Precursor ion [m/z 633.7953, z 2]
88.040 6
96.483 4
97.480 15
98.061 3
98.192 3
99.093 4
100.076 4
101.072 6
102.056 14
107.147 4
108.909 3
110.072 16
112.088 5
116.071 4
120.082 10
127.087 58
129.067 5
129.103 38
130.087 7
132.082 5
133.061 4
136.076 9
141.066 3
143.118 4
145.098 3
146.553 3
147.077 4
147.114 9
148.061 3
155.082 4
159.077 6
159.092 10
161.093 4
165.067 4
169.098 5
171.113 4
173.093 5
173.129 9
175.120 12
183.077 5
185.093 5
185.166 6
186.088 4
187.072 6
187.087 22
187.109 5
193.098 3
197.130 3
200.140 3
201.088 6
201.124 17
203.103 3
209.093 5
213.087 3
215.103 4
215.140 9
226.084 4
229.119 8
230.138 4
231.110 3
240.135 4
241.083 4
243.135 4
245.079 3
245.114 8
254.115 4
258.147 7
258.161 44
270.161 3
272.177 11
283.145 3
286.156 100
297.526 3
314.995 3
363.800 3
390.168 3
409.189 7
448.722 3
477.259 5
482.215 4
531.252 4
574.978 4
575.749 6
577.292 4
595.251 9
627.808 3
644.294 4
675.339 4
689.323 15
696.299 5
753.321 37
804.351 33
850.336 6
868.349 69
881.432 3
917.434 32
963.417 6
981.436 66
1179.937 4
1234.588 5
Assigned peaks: imm(D) = 88.040, imm(E) = 102.056, imm(R-NH3) = 112.088, imm(W) = 159.092, y1 = 175.120, a2 = 258.161, b2 = 286.156, y3 = 409.189, y9-H2O++ = 482.215, y5-CH4SO = 531.252, y10-NH3++ = 575.749, y5 = 595.251, y7-CH4SO = 689.323, y6 = 696.299, y7 = 753.321, y8-CH4SO = 804.351, y8-H2O = 850.336, y8 = 868.349, y9-CH4SO = 917.434, y9-H2O = 963.417, y9 = 981.436
Putative peptide: VWIDGTGESM[+15.9949]R, probability 0.99
Elemental formula: C53H83N15O19S | Calculated mass: 1265.5710 Da | Precursor error: +4.0 ppm | Bonds covered: 7 of 10 | Residues whose order the peaks leave open: V1-W2, G7-E8, S9-M10

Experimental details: Digested with trypsin. MS2 spectra: HCD, acquired on Q Exactive.